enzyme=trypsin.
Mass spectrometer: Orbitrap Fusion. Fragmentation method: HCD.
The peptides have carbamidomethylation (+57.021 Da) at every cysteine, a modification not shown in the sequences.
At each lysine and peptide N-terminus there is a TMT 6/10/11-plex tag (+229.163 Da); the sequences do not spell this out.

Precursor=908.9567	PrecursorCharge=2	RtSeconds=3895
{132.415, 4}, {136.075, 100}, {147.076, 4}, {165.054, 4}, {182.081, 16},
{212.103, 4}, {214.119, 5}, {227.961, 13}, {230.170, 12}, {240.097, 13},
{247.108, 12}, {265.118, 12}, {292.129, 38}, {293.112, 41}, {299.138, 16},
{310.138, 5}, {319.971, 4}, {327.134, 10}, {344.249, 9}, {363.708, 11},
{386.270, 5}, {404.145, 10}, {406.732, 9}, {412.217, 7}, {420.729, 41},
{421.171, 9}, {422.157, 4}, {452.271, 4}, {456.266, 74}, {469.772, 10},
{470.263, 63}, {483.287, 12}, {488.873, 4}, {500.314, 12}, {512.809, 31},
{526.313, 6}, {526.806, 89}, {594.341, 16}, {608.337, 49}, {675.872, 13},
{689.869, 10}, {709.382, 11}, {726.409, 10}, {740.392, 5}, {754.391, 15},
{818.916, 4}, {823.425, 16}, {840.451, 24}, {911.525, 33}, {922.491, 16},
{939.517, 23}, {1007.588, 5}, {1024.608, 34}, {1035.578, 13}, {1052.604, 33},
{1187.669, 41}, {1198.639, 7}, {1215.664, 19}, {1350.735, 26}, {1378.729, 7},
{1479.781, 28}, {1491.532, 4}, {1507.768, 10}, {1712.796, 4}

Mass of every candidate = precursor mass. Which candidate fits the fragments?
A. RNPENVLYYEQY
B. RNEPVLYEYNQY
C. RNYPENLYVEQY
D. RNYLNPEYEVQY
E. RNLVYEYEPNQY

A - RNPENVLYYEQY. Matched b and y ions stand at 16 for A, 7 for B, 8 for C, 6 for D and 6 for E.

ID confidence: 0.99
Peak annotations:
| m/z | ion |
|---|---|
| 182.081 | y1 |
| 310.138 | y2 |
| 386.270 | b1 |
| 500.314 | b2 |
| 726.409 | b4 |
| 840.451 | b5 |
| 939.517 | b6 |
| 470.263 | b6²⁺ |
| 1052.604 | b7 |
| 526.806 | b7²⁺ |
| 1215.664 | b8 |
| 608.337 | b8²⁺ |
| 1378.729 | b9 |
| 689.869 | b9²⁺ |
| 1507.768 | b10 |
| 754.391 | b10²⁺ |
| 292.129 | y2-H2O |
| 293.112 | y2-NH3 |
| 421.171 | y3-H2O |
| 422.157 | y3-NH3 |
| 483.287 | b2-NH3 |
| 709.382 | b4-NH3 |
| 823.425 | b5-NH3 |
| 922.491 | b6-NH3 |
| 1035.578 | b7-NH3 |
| 1198.639 | b8-NH3 |
| 911.525 | a6 |
| 1024.608 | a7 |
| 1187.669 | a8 |
| 1350.735 | a9 |
| 1479.781 | a10 |
| 212.103 | internal NP |
| 214.119 | internal NV |
| 299.138 | internal YY-CO |
| 327.134 | internal YY |
| 136.075 | imm Y |
| 230.170 | cleaved tag |